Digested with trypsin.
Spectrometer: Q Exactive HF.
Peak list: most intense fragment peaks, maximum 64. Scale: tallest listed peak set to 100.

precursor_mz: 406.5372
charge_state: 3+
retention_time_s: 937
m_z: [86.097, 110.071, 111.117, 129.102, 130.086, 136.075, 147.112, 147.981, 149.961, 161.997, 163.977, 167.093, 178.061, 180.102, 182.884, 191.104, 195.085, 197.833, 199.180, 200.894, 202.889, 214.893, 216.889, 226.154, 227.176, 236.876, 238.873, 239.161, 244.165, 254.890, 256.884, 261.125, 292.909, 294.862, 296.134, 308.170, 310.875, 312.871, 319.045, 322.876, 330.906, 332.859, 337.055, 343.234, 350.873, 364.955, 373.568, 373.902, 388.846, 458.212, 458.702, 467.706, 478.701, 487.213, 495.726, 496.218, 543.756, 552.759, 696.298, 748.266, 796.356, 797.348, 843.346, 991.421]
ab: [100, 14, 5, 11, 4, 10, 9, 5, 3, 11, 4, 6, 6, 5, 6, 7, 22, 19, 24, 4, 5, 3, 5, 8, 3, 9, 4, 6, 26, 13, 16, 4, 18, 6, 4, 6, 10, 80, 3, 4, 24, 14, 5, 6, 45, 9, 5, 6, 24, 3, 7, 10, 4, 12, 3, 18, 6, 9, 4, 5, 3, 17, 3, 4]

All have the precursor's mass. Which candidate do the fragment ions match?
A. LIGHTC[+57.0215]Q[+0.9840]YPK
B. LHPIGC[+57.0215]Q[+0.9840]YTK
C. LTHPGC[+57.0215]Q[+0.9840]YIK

Answer: A
Ion matches (b and y): 9 for A, 2 for B and 2 for C.

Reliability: almost certain, 98%
What each peak is: y1 at 147.112 | y2 at 244.165 | y5 at 696.298 | y6 at 797.348 | y7²⁺ at 467.706 | y8 at 991.421 | y8²⁺ at 496.218 | y9²⁺ at 552.759 | b2 at 227.176 | y1-H2O at 129.102 | y1-NH3 at 130.086 | y2-H2O at 226.154 | y7-H2O²⁺ at 458.702 | y8-H2O²⁺ at 487.213 | y9-H2O²⁺ at 543.756 | a2 at 199.180 | GHT internal at 296.134 | IGH internal at 308.170 | imm L/I at 86.097 | imm H at 110.071 | imm Y at 136.075